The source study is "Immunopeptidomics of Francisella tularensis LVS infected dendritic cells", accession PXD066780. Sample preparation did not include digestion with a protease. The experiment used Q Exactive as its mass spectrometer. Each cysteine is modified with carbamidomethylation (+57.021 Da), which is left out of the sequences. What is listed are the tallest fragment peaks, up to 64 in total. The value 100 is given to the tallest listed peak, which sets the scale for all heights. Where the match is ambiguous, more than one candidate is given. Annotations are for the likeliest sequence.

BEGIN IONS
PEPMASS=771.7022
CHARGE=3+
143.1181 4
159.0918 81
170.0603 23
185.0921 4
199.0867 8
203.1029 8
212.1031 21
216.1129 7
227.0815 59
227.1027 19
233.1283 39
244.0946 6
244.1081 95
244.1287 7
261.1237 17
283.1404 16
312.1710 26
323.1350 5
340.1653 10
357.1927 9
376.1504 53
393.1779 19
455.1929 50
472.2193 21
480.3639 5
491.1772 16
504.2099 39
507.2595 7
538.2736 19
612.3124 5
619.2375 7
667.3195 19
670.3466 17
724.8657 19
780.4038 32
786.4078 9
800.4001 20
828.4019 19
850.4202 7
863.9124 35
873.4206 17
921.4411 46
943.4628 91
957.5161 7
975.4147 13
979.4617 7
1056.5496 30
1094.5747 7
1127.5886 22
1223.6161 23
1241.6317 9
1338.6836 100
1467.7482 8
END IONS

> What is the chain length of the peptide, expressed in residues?
It has 19 residues.

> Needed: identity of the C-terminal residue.
P (proline).

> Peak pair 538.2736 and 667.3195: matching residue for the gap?
It works out to 129.0459, which fits glutamate (E) (residue mass 129.0426).

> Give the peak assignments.
159.0918: immonium W
212.1031: int PN
216.1129: a(2)
227.1027: y(2)-18
244.0946: int DQ
244.1081: b(2)
261.1237: y(4)-17^2+
283.1404: int PNA
357.1927: b(3)
376.1504: int DPY
455.1929: int DQPN
472.2193: b(4)
491.1772: int DPYD
504.2099: int PYDQ
538.2736: y(4)
612.3124: y(10)-18^2+
667.3195: y(5)
724.8657: y(12)-18^2+
780.4038: y(6)
863.9124: y(14)-18^2+
921.4411: y(15)^2+
943.4628: y(7)
975.4147: b(8)
1056.5496: y(8)
1127.5886: y(9)
1223.6161: y(10)-18
1241.6317: y(10)
1338.6836: y(11)

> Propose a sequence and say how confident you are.
WGIDPYDQPNAIYIERHEP, 99%

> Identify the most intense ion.
Identity of m/z 1338.6836: y(11) - the last 11 residues (PNAIYIERHEP), charge 1+.